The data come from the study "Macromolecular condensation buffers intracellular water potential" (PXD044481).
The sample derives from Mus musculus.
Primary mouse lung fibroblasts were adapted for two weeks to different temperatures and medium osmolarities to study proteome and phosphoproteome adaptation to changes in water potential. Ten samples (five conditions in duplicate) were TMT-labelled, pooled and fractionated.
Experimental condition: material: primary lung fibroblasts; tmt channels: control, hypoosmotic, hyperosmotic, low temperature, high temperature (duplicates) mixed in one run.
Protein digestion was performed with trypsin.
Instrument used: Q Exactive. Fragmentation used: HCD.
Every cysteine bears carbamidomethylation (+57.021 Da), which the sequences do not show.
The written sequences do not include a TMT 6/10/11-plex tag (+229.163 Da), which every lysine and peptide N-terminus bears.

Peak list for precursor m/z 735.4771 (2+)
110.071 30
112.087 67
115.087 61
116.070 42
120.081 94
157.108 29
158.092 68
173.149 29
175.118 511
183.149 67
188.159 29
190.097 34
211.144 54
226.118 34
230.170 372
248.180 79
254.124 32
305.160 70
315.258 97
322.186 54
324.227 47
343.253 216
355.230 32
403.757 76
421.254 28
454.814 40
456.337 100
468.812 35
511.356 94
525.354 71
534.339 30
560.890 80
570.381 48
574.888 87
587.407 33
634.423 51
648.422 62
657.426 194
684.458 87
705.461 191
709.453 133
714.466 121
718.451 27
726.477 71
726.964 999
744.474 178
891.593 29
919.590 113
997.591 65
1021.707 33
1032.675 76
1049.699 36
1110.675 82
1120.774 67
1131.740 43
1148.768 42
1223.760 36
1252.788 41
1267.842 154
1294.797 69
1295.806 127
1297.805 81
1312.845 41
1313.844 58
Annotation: y1+ 175.12, y2+ 322.19, y3+ 421.25, y4+ 534.34, y6+ 744.47, b1+ 343.25, b2+ 456.34, b3+ 570.38, b4+ 726.48, b6++ 468.81, b7+ 1049.70, b7++ 525.35, b8+ 1148.77, b8++ 574.89, b9++ 648.42, y1-H2O+ 157.11, y1-NH3+ 158.09, y2-NH3+ 305.16, y8-NH3+ 997.59, y9-NH3+ 1110.68, b4-NH3+ 709.45, b5-NH3++ 403.76, b6-NH3+ 919.59, b7-NH3+ 1032.68, b8-NH3+ 1131.74, a1+ 315.26, a7+ 1021.71, a8+ 1120.77, parent-NH3++ 726.96, internal PI-CO 183.15, internal PI 211.14, internal PII 324.23, Imm-R-NH3 112.09, Imm-F 120.08, tag ion 230.17
Shortlist:
1. LINRPIIVFR | high
Calculated monoisotopic mass: 1468.9445 Da
Backbone bonds with an ion: 8 of 9
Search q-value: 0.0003
From protein: Fascin (Fscn1, Q61553)
Location: 380-389